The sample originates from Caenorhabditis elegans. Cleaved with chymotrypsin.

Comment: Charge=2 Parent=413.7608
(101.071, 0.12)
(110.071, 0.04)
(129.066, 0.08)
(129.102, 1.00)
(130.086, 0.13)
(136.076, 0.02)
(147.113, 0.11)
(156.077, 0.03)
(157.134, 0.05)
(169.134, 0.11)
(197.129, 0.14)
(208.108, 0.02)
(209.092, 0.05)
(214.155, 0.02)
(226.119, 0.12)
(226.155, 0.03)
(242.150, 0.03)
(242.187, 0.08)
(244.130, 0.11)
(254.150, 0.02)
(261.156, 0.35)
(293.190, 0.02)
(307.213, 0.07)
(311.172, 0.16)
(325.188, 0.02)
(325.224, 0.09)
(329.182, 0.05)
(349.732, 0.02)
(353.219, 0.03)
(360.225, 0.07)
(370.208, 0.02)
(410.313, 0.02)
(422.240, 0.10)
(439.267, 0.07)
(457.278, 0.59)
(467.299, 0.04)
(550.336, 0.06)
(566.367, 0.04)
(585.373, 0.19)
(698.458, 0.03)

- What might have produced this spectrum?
  GAIKPVNK (0.99)

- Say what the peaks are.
  a2 (101.071), b2 (129.066), y1-H2O (129.102), y1-NH3 (130.086), y1 (147.113), internal PV-CO (169.134), internal PV (197.129), a3 (214.155), internal KP (226.155), b3 (242.150), internal IK (242.187), y2-NH3 (244.130), y2 (261.156), y5++ (293.190), internal PVN (311.172), internal KPV (325.224), y6++ (349.732), b4-NH3 (353.219), y3 (360.225), y4-H2O (439.267), y4 (457.278), b5 (467.299), b6 (566.367), y5 (585.373), y6 (698.458)